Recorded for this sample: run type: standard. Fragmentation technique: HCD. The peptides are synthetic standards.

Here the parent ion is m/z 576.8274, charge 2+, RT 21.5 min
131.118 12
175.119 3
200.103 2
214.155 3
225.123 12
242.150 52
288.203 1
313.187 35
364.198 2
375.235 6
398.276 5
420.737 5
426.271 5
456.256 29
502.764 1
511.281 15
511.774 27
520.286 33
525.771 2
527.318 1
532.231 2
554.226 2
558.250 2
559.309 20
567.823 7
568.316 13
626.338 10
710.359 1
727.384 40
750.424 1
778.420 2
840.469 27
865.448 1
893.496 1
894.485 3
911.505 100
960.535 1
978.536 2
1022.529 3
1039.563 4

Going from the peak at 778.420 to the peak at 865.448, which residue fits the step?
The distance between the peaks is 87.028, which fits the residue mass of serine (S), 87.032.

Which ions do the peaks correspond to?
y1: 175.119
y2: 288.203
y3: 375.235
y5: 626.338
y6: 727.384
y6²⁺: 364.198
y7: 840.469
y7²⁺: 420.737
y8: 911.505
y8²⁺: 456.256
y9: 1039.563
y9²⁺: 520.286
b2: 242.150
b3: 313.187
b4: 426.271
b5: 527.318
b7: 778.420
b8: 865.448
b9: 978.536
y6-NH3: 710.359
y8-H2O: 893.496
y8-NH3: 894.485
y9-NH3: 1022.529
y9-H2O²⁺: 511.281
y9-NH3²⁺: 511.774
b2-NH3: 225.123
a2: 214.155
a4: 398.276
a7: 750.424
p-H2O²⁺: 567.823
p-NH3²⁺: 568.316
int. QA: 200.103

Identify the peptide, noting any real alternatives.
IQAITNHSIR
How sure: very strong, 99%

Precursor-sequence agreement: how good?
theoretical_mz=576.8278; error=-0.7 ppm.

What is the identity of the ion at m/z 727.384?
That's y6 at m/z 727.384, in other words the last 6 residues (TNHSIR), charge 1+.